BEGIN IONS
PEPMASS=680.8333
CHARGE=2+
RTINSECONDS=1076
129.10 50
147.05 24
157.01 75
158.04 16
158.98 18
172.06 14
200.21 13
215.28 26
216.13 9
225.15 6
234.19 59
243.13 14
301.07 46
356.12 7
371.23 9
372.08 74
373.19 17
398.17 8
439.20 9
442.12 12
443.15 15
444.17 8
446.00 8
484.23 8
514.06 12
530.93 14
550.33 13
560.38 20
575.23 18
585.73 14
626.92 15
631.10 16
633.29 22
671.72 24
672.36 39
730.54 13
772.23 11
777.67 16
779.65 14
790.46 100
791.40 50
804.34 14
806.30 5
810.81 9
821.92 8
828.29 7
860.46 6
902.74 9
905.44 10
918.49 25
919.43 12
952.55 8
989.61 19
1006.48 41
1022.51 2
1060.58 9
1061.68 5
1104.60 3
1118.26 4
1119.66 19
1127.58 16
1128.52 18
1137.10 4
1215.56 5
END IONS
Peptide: QNEASYLRDHK
How sure: likely
Alternatives: n/a
Peak assignments:
- y(1), 147.05
- y(7), 918.49
- y(8), 989.61
- b(2), 243.13
- b(3), 372.08
- b(4), 443.15
- b(7), 806.30
- y(1)-H2O, 129.10
- y(10)-NH3, 1215.56
- b(2)-H2O, 225.15
- b(9)-NH3, 1060.58
- a(2), 215.28
- precursor-H2O++, 671.72
- b(3) iso1, 373.19
- y(7) iso1, 919.43
- b(9)-NH3 iso1, 1061.68

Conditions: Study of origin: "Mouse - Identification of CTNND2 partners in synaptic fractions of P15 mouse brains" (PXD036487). Sample origin: Mus musculus. Conditions of this sample: strain: Swiss; material: brain synaptic membrane fraction; time: postnatal day 15. The digestion used trypsin. Spectra from Orbitrap Fusion, fragmentation method HCD. Fragment masses are of low resolution, good to about 0.5 m/z.